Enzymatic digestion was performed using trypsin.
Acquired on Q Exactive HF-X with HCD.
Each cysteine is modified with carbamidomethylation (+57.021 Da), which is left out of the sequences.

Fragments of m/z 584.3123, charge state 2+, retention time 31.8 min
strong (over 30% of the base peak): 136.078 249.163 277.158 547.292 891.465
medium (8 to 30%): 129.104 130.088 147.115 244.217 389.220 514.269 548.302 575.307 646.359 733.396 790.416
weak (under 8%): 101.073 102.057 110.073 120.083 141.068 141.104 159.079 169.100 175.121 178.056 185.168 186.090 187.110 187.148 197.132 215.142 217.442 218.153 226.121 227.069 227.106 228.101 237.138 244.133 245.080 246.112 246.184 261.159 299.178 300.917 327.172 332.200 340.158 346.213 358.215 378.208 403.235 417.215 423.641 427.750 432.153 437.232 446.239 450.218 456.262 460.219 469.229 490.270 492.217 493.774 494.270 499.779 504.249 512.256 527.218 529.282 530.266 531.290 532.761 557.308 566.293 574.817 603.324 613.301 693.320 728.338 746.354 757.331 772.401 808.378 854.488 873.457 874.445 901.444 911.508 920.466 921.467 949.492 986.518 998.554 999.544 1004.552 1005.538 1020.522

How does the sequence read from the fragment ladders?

The precursor, m/z 584.3123 with charge state 2+, has neutral mass 1166.610 Da.

The y series goes from the C-terminus, and its starting value is water plus a proton (19.018):
y1 147.115: +128.097 = K
y2 261.159: +114.044 = N
y3 332.200: +71.041 = A
y4 389.220: +57.020 = G
y5 490.270: +101.050 = T
y6 547.292: +57.022 = G
y7 646.359: +99.067 = V
y8 733.396: +87.037 = S
y9 790.416: +57.020 = G
y10 891.465: +101.049 = T
y11 1004.552: +113.087 = L/I
From the last y ion up to MH+: 163.07 = Y

Series: b; read from: N-terminus; start: a proton (1.007):
b2 277.158: +276.151 = a gap consistent with L/I + Y
b3 378.208: +101.050 = T

Peptide: YLTGSVGTGANK | calculated mass: 1166.593 Da. Telling L from I takes more than these masses.

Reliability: 99%
Assignments: a2 at 249.163, immonium Y at 136.078, y10 at 891.465, b2 at 277.158, y6 at 547.292, y9 at 790.416, y1-H2O at 129.104, y1 at 147.115, y7 at 646.359, y8 at 733.396, prec-H2O++ at 575.307, y1-NH3 at 130.088, y4 at 389.220, y10-H2O at 873.457, y10-H2O++ at 437.232, y2 at 261.159, internal-LT at 215.142, y5 at 490.270, y11-H2O++ at 493.774, y11 at 1004.552, b3 at 378.208, y3 at 332.200, internal-TG at 159.079, y10-NH3 at 874.445, internal-SV-H2O at 169.100, internal-LT-CO at 187.148, y11-NH3++ at 494.270, y2-NH3 at 244.133, internal-TGS-H2O at 228.101, internal-TGS at 246.112, y6-H2O at 529.282, internal-LT-H2O at 197.132, y6-NH3 at 530.266, internal-AN at 186.090, b5-H2O at 504.249, y9-H2O at 772.401, internal-TG-H2O at 141.068, y10++ at 446.239, b6-H2O at 603.324, internal-SV at 187.110, b4-H2O at 417.215